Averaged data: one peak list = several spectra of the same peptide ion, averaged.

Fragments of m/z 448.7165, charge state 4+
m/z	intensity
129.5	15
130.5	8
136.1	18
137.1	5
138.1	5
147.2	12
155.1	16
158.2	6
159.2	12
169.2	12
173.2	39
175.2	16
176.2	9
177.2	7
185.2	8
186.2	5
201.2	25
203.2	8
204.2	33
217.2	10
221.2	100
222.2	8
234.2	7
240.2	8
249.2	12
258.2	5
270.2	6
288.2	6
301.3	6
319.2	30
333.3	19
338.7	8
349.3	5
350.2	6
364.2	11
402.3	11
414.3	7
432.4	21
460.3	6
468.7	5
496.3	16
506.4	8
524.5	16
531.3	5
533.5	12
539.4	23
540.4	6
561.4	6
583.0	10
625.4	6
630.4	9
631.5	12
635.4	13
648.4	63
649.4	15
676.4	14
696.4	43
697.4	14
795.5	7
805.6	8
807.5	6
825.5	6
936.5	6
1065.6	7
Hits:
1) TTEQAPVEMEHHNLR [0.99]
Mods: none
Elemental formula: C74H118N24O26S
Intensity explained: 26%
Annotated peaks:
| m/z | ion |
|---|---|
| 539.4 | y4 |
| 432.4 | a4 |
| 175.2 | y1 |
| 524.5 | y8-H2O++ |
| 676.4 | y5 |
| 631.5 | y10++ |
| 533.5 | y8++ |
| 364.2 | b7++ |
| 402.3 | y3 |
| 583.0 | y9++ |
| 338.7 | y5++ |
| 185.2 | b2-H2O |
| 203.2 | b2 |
| 805.6 | y6 |
| 795.5 | y13++ |
| 1065.6 | y8 |
| 288.2 | y2 |
| 158.2 | y1-NH3 |
| 540.4 | y4 isotope |
| 936.5 | y7 |
| 460.3 | b4 |
| 468.7 | y7++ |
| 531.3 | b5 |

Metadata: The specimen is from Zea mays. Fragmentation was done with HCD. Fragment tolerance: 0.5 m/z.